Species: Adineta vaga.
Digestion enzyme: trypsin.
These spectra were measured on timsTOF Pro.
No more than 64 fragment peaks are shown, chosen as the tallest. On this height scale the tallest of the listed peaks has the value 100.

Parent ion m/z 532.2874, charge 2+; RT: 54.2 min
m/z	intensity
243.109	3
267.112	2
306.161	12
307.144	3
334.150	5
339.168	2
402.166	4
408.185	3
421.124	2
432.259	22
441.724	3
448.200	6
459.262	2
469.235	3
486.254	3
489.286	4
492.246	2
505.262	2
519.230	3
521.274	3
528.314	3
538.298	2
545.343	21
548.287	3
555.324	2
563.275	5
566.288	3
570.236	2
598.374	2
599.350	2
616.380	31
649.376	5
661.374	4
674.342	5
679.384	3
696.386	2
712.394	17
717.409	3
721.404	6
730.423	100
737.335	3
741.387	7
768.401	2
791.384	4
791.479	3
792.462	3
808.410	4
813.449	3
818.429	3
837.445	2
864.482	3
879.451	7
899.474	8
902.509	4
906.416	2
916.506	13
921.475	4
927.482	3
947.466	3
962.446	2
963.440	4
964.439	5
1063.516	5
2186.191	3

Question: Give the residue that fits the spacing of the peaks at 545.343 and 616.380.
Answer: The spacing of 71.037 matches alanine (A), whose residue mass is 71.037.

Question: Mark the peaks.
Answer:
432.259 → y(4)
545.343 → y(5)
616.380 → y(6)
730.423 → y(7)
916.506 → y(8)
448.200 → b(3)
528.314 → y(5)-NH3
598.374 → y(6)-H2O
599.350 → y(6)-NH3
899.474 → y(8)-NH3
306.161 → a(2)

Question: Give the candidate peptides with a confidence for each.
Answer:
* FWNAIGSIR, confident

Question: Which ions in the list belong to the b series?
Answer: b3.